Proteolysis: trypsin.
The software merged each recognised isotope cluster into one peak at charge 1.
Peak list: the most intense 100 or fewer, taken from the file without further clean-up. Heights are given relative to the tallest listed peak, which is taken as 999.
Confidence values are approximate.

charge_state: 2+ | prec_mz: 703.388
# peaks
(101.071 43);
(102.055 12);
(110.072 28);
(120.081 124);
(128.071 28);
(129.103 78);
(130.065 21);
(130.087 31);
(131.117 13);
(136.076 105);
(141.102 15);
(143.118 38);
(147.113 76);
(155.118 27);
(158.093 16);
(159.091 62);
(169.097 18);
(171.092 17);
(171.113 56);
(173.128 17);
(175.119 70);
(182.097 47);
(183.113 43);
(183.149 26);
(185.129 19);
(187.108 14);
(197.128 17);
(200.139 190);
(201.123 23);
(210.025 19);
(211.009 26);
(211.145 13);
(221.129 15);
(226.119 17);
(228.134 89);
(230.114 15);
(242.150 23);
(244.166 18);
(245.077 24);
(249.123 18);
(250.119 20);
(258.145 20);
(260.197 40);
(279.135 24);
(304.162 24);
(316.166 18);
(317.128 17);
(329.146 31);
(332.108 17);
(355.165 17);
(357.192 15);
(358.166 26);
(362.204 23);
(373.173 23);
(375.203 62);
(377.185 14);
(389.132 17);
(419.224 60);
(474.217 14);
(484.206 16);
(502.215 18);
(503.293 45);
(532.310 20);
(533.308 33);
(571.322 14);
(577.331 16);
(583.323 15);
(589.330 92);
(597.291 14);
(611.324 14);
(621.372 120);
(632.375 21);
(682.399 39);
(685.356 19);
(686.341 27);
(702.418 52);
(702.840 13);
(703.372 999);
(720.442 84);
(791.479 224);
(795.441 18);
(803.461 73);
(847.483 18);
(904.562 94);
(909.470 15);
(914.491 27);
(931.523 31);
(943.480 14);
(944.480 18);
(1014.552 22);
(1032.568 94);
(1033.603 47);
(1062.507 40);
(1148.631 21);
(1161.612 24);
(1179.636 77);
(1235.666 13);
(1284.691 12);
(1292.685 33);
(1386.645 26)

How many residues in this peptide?
Residue count: 13.

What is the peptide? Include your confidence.
* LGSDEIAVGLIYR	very high

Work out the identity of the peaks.
175.119 y1 +R
621.372 y5
720.442 y6 +V
791.479 y7 +A
904.562 y8 +I
1033.603 y9 +E
1148.631 y10 +D
1235.666 y11 +S
1292.685 y12 +G
171.113 b2 +LG
258.145 b3 +S
373.173 b4 +D
502.215 b5 +E
686.341 b7 +IA
158.093 y1-NH3
355.165 b4-H2O
484.206 b5-H2O
597.291 b6-H2O
143.118 a2
474.217 a5
228.134 AVG internal
332.108 SDE internal
389.132 GSDE internal
102.055 Imm-E
136.076 Imm-Y

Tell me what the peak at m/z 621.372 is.
At m/z 621.372: y5, corresponding to the last 5 residues (GLIYR), charge 1+.

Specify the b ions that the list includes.
b2, b3, b4, b5 and b7.

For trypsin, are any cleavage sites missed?
The peptide contains none.